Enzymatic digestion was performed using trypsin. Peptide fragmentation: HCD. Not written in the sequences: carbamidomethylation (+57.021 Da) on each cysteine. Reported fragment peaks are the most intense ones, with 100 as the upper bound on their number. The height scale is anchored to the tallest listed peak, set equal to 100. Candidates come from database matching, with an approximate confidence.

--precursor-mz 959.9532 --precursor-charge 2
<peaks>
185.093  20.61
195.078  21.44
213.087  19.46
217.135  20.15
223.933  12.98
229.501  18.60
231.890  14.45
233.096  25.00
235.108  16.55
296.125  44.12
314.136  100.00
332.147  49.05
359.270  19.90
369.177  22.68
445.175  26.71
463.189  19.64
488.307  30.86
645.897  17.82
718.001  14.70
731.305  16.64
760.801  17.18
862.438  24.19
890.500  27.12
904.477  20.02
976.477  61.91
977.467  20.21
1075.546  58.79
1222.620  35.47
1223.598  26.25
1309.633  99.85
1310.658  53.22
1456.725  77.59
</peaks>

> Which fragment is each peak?
b3-H2O+ = 314.136, y11+ = 1309.633, y12+ = 1456.725, y8+ = 976.477, y9+ = 1075.546, b3+ = 332.147, y10+ = 1222.620, y4+ = 488.307, b4-H2O+ = 445.175, internal TM = 233.096, y7+ = 862.438, y3+ = 359.270, b4+ = 463.189, b2-H2O+ = 213.087, internal FS = 235.108

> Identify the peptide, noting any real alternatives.
ETTMFSFVNNMEELVK (99%)

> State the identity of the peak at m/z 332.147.
Identity of m/z 332.147: b3+ - the first 3 residues (ETT), charge 1+.